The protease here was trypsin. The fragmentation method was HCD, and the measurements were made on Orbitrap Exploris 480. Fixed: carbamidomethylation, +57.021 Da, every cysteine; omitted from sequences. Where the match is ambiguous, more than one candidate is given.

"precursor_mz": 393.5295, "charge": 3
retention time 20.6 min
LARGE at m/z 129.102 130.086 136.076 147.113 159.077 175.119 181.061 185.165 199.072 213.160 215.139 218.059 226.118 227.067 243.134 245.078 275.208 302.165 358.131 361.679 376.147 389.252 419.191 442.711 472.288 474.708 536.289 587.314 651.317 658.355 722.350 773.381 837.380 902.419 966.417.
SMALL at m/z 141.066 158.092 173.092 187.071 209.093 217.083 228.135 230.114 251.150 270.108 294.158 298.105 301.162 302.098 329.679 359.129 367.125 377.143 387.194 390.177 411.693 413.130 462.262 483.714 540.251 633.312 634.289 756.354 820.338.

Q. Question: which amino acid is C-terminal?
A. Lysine (K).

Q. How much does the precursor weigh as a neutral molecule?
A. Take the m/z, subtract 1.00728, multiply what remains by 3, and you get 1177.567 Da.

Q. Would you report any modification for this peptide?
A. Yes. To report: oxidation on M7.

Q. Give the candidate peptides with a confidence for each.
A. VLEDADM(+15.99)NKK (very strong)

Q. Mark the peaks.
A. 185.165 (a2), 129.102 (y1-18), 147.113 (y1), 773.381 (y7-64), 130.086 (y1-17), 837.380 (y7), 474.708 (y8-18(2+)), 722.350 (y6), 658.355 (y6-64), 536.289 (y4), 472.288 (y4-64), 361.679 (y6(2+)), 587.314 (y5-64), 213.160 (b2), 651.317 (y5), 902.419 (y8-64), 389.252 (y3), 419.191 (y7(2+)), 966.417 (y8), 275.208 (y2), 387.194 (y7-64(2+)), 329.679 (y6-64(2+)), 483.714 (y8(2+)), 302.098 (internal-DAD), 634.289 (y5-17), 540.251 (y9(2+)), 633.312 (y5-18)

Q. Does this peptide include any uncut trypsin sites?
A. Missed sites: 1, after K9.

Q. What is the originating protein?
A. Delta-aminolevulinic acid dehydratase (692373, A0A8R2G9E3), residues 649 to 658 (shared; other genes: 2).